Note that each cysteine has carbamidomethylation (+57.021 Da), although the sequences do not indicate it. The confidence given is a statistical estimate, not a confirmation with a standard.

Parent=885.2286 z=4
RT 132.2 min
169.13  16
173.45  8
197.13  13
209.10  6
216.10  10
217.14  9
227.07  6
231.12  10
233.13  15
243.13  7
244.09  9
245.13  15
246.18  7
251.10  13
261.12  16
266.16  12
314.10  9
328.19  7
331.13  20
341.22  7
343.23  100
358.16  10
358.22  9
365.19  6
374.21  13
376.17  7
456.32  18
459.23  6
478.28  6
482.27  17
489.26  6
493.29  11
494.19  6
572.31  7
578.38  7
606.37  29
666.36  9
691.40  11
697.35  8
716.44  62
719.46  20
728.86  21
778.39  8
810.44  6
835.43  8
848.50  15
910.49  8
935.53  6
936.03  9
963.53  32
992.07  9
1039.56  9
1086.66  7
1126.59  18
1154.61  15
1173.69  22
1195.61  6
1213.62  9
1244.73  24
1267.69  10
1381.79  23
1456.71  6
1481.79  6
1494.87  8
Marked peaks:
m/z 246.18: y2
m/z 343.23: y3
m/z 456.32: y4
m/z 716.44: y6
m/z 1086.66: y10
m/z 1173.69: y11
m/z 1244.73: y12
m/z 1381.79: y13
m/z 691.40: y13^2
m/z 1494.87: y14
m/z 935.53: y17^2
m/z 992.07: y18^2
m/z 266.16: b2
m/z 493.29: b4
m/z 606.37: b5
m/z 719.46: b6
m/z 848.50: b7
m/z 963.53: b8
m/z 482.27: b8^2
m/z 1126.59: b9
m/z 1213.62: b10
m/z 1456.71: b12
m/z 728.86: b12^2
m/z 778.39: b13^2
m/z 1195.61: b10-H2O
m/z 578.38: a5
m/z 169.13: internal-PV-CO
m/z 197.13: internal-PV
m/z 209.10: internal-HA
m/z 216.10: internal-SQ
m/z 217.14: internal-IM-CO
m/z 233.13: internal-PY-CO
m/z 243.13: internal-LE
m/z 244.09: internal-QD
m/z 245.13: internal-IM
m/z 251.10: internal-YS
m/z 261.12: internal-PY
m/z 328.19: internal-DVI
m/z 331.13: internal-SQD
m/z 341.22: internal-NLL
m/z 358.16: internal-LED
m/z 358.22: internal-IML
m/z 365.19: internal-HNL
m/z 374.21: internal-LPY
m/z 376.17: internal-MLM
m/z 459.23: internal-DVIM
m/z 478.28: internal-HNLL
m/z 489.26: internal-IMLM
m/z 494.19: internal-DYSQ
m/z 936.03: y17^2 isotope
Match: KHNLLLEDYSQDVIMLMLHASSLGLPYLPVK
Conf.: 99%
Mods: none | Calculated mass: 3536.8775 Da | Matched intensity: 86% | Source protein: Glutaconate CoA-transferase subunit A (gctA, D5RC25) | Protein positions: 94-124 | Organism: Fusobacterium nucleatum | Measured neutral mass: 3536.885 Da | Residues whose order the peaks leave open: K1-H2, N3-L4, Q11-D12, M15-M17, S22-L25, P26-Y27, V30-K31

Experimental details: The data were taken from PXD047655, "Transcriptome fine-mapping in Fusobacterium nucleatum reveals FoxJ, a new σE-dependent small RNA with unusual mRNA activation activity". Derived from Fusobacterium nucleatum subsp. nucleatum ATCC 23726. Conditions of this sample: strain: ATCC 23726; material: cells; genome: NZ_CP028109.1. Digested with trypsin. Acquired on Orbitrap Fusion with HCD.